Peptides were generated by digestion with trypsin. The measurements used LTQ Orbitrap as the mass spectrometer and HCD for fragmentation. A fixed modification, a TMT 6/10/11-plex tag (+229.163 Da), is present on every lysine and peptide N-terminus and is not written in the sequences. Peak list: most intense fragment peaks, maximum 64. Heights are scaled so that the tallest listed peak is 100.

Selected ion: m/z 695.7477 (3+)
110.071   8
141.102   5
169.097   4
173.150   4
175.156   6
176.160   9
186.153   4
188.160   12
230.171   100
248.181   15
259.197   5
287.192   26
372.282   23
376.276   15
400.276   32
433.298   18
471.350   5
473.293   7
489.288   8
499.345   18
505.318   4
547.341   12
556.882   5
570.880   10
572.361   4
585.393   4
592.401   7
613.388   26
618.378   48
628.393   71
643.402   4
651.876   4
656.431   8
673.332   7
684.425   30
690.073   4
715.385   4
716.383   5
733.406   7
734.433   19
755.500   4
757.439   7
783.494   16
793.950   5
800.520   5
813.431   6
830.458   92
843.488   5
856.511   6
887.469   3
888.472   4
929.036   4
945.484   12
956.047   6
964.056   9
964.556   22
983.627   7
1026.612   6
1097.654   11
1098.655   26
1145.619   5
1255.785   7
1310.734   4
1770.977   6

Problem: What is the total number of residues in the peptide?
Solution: Its length is 14 residues.

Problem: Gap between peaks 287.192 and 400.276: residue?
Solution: Observed 113.084, residue mass 113.084, matched to leucine or isoleucine (L/I).

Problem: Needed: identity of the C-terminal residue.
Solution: It is lysine (K).

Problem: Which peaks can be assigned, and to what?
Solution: 230.171 -> tag ion, 259.197 -> a1, 287.192 -> b1, 372.282 -> a2, 376.276 -> y1, 400.276 -> b2, 433.298 -> y2, 471.350 -> a3, 473.293 -> int. KD, 499.345 -> b3, 547.341 -> y3, 570.880 -> b7 2+, 572.361 -> int. VKD, 585.393 -> a4, 613.388 -> b4, 618.378 -> y4, 628.393 -> b8 2+, 643.402 -> int. AVKD, 651.876 -> y8 2+, 656.431 -> a5, 684.425 -> b5, 690.073 -> precursor-NH3 3+, 716.383 -> y5-NH3, 733.406 -> y5, 734.433 -> b10 2+, 755.500 -> a6, 783.494 -> b6, 793.950 -> y11 2+, 813.431 -> y6-NH3, 830.458 -> y6, 843.488 -> y12 2+, 945.484 -> y7, 1255.785 -> b8

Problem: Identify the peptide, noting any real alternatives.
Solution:
#1 GIVNAVKDPDANGK | 99%

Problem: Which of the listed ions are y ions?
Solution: y1, y2, y3, y4, y5, y6, y7, y8, y11 and y12.